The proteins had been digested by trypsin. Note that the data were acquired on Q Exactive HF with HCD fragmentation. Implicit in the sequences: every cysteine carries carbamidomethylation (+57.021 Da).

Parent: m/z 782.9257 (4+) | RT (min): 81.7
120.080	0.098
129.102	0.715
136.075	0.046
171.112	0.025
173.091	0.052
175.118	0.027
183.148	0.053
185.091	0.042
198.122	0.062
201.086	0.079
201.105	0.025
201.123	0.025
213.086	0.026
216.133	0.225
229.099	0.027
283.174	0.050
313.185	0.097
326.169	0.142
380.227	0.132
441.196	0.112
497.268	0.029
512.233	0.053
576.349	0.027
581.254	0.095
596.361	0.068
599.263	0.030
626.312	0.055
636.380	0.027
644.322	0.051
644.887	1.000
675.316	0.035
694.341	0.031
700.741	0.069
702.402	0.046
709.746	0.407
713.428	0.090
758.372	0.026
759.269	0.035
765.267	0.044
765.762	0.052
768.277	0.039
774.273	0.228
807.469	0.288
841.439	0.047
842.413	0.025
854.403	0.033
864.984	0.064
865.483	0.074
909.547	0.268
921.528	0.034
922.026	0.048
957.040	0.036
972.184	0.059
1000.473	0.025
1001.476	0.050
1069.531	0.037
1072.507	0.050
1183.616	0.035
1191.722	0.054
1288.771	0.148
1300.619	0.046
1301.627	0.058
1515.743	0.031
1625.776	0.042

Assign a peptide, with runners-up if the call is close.
SKPSKPSEPMFALDPIDPPGKPVPLNITR
Est. probability: 99%

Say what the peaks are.
175.118: y1 +R; 713.428: y6; 909.547: y8 +PV; 1191.722: y11 +PGK; 596.361: y11(2+); 1288.771: y12 +P; 644.887: y12(2+); 702.402: y13(2+) +D; 807.469: y15(2+) +PI; 864.984: y16(2+) +D; 921.528: y17(2+) +L; 957.040: y18(2+) +A; 216.133: b2 +SK; 313.185: b3 +P; 841.439: b8; 1069.531: b10 +PM; 644.322: b12(2+) +FA; 1515.743: b14 +LD; 758.372: b14(2+); 636.380: y12-17(2+); 198.122: b2-18; 185.091: internal-PS; 201.105: internal-PM-28; 213.086: internal-DP; 229.099: internal-PM; 283.174: internal-PGK; 326.169: internal-LDP; 380.227: internal-PPGK; 441.196: internal-DPID; 497.268: internal-PSKPS; 576.349: internal-PPGKPV; 626.312: internal-PSKPSE; 675.316: internal-PMFALD; 120.080: immonium F; 865.483: y16(2+) M+1; 922.026: y17(2+) M+1

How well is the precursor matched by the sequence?
Computed m/z 782.9258, giving -0.1 ppm error.

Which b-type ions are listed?
b2, b3, b8, b10, b12 and b14.

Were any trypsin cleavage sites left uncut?
None.

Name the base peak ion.
Ion: y12(2+). m/z: 644.887. Corresponds to the last 12 residues (PPGKPVPLNITR), charge 2+.